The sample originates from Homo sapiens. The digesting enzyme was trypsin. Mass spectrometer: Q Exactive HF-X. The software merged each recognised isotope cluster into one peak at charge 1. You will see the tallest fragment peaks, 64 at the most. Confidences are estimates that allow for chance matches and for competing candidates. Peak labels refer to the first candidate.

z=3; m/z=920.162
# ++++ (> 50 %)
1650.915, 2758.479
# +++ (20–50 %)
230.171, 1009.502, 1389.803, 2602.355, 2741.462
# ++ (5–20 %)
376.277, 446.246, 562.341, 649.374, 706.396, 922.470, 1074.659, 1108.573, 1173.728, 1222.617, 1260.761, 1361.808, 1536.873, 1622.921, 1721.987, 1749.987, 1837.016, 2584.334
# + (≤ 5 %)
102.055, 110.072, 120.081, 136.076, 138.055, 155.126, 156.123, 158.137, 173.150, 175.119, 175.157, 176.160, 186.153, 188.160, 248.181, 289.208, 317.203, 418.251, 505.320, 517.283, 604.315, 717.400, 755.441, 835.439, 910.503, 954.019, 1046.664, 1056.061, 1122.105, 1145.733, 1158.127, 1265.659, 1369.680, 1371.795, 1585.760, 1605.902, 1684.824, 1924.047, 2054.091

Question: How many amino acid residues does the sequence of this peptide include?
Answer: Its length is 20 residues.

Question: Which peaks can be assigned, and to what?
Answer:
y1 376.277
y2 505.320
y3 562.341
y4 649.374
y5 706.396
y6 835.439
y7 922.470
y8 1009.502
y9 1108.573
y10 1222.617
y11 1369.680
y13 1585.760
y14 1684.824
b1 317.203
b2 446.246
b3 517.283
b4 604.315
b5 717.400
b6 1074.659
b7 1173.728
b8 1260.761
b9 1389.803
b10 1536.873
b11 1650.915
b12 1749.987
b13 1837.016
b14 1924.047
b9-H2O 1371.795
b13-NH3 2+ 910.503
b14-NH3 2+ 954.019
a1 289.208
a2 418.251
a6 1046.664
a7 1145.733
a9 1361.808
a11 1622.921
a12 1721.987
p 2758.479
immonium E 102.055
immonium F 120.081
cleaved tag 230.171

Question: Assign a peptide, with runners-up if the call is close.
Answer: [TMT6plex]-SEASLK[TMT6plex]VSEFNVSSEGSGEK[TMT6plex] (prob. 0.99)

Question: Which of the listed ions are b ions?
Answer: b1, b2, b3, b4, b5, b6, b7, b8, b9, b10, b11, b12, b13 and b14.